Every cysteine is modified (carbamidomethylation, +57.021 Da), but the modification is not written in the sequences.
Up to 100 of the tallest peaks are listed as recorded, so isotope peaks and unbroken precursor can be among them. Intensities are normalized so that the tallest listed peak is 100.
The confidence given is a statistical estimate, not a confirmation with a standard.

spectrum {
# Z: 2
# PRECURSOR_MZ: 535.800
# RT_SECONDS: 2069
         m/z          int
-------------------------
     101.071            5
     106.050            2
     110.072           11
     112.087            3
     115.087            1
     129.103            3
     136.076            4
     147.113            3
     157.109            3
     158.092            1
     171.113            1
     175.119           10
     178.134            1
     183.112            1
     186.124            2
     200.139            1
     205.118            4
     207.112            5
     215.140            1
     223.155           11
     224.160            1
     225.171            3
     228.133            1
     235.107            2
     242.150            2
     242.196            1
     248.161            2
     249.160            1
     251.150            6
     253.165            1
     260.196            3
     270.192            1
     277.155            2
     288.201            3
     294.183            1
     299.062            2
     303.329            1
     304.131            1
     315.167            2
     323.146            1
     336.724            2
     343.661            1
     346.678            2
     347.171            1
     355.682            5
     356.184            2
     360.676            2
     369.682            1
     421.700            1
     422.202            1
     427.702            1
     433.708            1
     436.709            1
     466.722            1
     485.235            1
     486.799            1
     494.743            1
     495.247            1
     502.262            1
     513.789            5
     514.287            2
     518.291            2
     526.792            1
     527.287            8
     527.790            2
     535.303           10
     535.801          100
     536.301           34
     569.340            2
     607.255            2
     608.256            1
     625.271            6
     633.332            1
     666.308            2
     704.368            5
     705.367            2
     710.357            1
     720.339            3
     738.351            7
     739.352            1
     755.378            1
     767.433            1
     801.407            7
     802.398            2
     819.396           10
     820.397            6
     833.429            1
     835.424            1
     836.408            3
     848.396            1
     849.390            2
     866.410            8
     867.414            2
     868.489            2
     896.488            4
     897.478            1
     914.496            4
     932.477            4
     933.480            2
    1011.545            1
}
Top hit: RLPTTPTER [high, 99%]
PTMs: none | Share of listed intensity explained: 48% | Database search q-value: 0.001 | Neutral mass: 1069.585 Da
Peak assignments: immonium R-17 at 112.087, y1-18 at 157.109, y1-17 at 158.092, y1 at 175.119, a2 at 242.196, b2-17 at 253.165, b2 at 270.192, y4-17 at 485.235, y4 at 502.262, p-18(2+) at 526.792, p-17(2+) at 527.287, p-17(2+) iso1 at 527.790, p(2+) at 535.801, p(2+) iso1 at 536.301, b5 at 569.340, b7 at 767.433, y7 at 801.407, a8 at 868.489, b8 at 896.488, y8 at 914.496

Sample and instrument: Protease for the digest: trypsin. Fragmentation: HCD.